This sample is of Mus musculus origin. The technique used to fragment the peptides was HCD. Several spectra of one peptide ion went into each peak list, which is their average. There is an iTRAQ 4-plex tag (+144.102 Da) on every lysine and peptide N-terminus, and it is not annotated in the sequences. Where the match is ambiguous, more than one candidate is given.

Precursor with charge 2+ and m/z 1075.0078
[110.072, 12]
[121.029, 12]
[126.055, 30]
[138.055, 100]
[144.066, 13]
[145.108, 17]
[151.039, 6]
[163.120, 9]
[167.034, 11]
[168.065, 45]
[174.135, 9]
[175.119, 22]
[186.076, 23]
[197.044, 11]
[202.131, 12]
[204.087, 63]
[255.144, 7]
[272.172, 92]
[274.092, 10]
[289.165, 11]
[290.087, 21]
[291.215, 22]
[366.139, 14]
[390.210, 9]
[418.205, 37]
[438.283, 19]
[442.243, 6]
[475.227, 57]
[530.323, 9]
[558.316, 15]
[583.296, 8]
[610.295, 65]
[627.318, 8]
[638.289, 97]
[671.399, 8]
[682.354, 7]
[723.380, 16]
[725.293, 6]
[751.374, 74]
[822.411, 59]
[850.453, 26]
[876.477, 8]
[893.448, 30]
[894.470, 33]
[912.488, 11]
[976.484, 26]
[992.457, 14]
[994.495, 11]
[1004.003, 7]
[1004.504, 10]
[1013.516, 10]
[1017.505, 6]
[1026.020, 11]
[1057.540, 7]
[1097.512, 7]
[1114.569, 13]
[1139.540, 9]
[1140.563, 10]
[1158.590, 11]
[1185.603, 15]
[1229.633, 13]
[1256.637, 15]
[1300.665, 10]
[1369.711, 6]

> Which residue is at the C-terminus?
Arginine, symbol R.

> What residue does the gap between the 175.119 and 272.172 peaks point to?
The match is proline (P): gap 97.053, residue mass 97.053.

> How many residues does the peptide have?
Residue count: 19.

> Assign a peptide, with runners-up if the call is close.
GSEGYLAATYPAVGQTS[Phospho]PR
ID confidence: probable, 95%

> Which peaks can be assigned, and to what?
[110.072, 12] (unassigned)
[121.029, 12] (unassigned)
[126.055, 30] (unassigned)
[138.055, 100] (unassigned)
[144.066, 13] (unassigned)
[145.108, 17] (tag ion)
[151.039, 6] (unassigned)
[163.120, 9] (unassigned)
[167.034, 11] (unassigned)
[168.065, 45] (unassigned)
[174.135, 9] (a1)
[175.119, 22] (y1)
[186.076, 23] (unassigned)
[197.044, 11] (unassigned)
[202.131, 12] (b1)
[204.087, 63] (unassigned)
[255.144, 7] (y2-NH3)
[272.172, 92] (y2)
[274.092, 10] (unassigned)
[289.165, 11] (b2)
[290.087, 21] (unassigned)
[291.215, 22] (unassigned)
[366.139, 14] (unassigned)
[390.210, 9] (a3)
[418.205, 37] (b3)
[438.283, 19] (unassigned)
[442.243, 6] (y4-H3PO4)
[475.227, 57] (b4)
[530.323, 9] (unassigned)
[558.316, 15] (unassigned)
[583.296, 8] (unassigned)
[610.295, 65] (a5)
[627.318, 8] (y6-H3PO4)
[638.289, 97] (b5)
[671.399, 8] (unassigned)
[682.354, 7] (unassigned)
[723.380, 16] (a6)
[725.293, 6] (y6)
[751.374, 74] (b6)
[822.411, 59] (b7)
[850.453, 26] (unassigned)
[876.477, 8] (unassigned)
[893.448, 30] (b8)
[894.470, 33] (unassigned)
[912.488, 11] (unassigned)
[976.484, 26] (b9-H2O)
[992.457, 14] (y9)
[994.495, 11] (b9)
[1004.003, 7] (unassigned)
[1004.504, 10] (unassigned)
[1013.516, 10] (unassigned)
[1017.505, 6] (unassigned)
[1026.020, 11] (p-H3PO4++)
[1057.540, 7] (y10-H3PO4)
[1097.512, 7] (unassigned)
[1114.569, 13] (unassigned)
[1139.540, 9] (b10-H2O)
[1140.563, 10] (b10-H2O iso1)
[1158.590, 11] (y11-H3PO4)
[1185.603, 15] (unassigned)
[1229.633, 13] (y12-H3PO4)
[1256.637, 15] (unassigned)
[1300.665, 10] (y13-H3PO4)
[1369.711, 6] (unassigned)

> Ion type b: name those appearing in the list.
b1, b2, b3, b4, b5, b6, b7, b8 and b9.

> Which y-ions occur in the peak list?
y1, y2, y6 and y9.

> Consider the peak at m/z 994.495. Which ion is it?
The ion b9 accounts for m/z 994.495: the first 9 residues (GSEGYLAAT), charge 1+.